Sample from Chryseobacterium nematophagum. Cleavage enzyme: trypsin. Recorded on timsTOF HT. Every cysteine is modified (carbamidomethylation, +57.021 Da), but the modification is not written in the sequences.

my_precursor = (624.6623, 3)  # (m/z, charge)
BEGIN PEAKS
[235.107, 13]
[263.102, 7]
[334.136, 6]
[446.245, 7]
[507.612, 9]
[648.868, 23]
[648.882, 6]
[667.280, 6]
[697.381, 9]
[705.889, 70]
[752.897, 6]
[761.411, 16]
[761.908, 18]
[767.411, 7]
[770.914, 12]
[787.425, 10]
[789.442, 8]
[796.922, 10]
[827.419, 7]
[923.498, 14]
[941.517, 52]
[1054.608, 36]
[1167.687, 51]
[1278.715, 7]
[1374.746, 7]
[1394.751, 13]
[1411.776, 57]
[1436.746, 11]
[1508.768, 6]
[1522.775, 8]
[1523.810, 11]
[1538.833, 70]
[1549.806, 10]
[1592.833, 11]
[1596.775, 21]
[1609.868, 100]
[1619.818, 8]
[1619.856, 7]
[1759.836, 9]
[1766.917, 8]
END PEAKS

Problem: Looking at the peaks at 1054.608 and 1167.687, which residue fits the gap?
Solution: Gap 113.079: leucine or isoleucine (L/I), residue mass 113.084.

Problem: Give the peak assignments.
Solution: a2 = 235.107, b2 = 263.102, b3 = 334.136, y3 = 446.245, y11 2+ = 648.868, y12-NH3 2+ = 697.381, y12 2+ = 705.889, y13-NH3 2+ = 761.411, y13-NH3 2+ isotope = 761.908, y14-NH3 2+ = 796.922, y8-H2O = 923.498, y8 = 941.517, y9 = 1054.608, y10 = 1167.687, y11-H2O = 1278.715, y13 = 1538.833, y14-NH3 = 1592.833, y14 = 1609.868

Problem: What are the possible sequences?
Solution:
- DFAQNELLPGVIERDR - 99%

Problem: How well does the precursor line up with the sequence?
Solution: Error +6.1 ppm vs. calculated m/z 624.6585.

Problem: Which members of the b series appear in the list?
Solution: b2 and b3.

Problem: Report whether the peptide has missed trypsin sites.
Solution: 1; cleavage was missed after R14.

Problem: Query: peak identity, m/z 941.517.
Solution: The annotation at m/z 941.517 is y8, which stands for the last 8 residues (PGVIERDR), charge 1+.